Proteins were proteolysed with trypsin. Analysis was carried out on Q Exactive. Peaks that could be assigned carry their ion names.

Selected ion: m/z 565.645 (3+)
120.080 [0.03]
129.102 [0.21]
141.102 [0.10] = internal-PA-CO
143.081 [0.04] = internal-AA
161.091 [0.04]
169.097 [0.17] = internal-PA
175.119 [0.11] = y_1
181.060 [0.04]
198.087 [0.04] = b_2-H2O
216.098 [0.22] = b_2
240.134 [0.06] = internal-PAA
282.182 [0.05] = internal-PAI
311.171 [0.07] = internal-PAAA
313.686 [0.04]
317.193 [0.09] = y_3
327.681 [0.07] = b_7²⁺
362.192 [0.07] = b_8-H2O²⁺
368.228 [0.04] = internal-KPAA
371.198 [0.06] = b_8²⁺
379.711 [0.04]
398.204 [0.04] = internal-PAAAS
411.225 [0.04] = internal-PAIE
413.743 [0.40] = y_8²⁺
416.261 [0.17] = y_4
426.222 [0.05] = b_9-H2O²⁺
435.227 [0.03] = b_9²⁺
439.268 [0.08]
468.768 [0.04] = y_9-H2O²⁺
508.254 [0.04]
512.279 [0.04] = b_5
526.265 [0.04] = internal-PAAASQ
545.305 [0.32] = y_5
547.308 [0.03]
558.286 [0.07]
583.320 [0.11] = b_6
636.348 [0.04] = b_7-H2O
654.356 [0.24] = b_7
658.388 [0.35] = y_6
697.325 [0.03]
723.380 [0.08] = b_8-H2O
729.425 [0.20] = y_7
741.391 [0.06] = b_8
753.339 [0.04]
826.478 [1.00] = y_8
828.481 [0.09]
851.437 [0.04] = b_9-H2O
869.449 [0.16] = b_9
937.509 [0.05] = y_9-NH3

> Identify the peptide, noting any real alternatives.
SQKPAAASQPAIEVAAR
Chance of being right: 0.99
Other candidates: -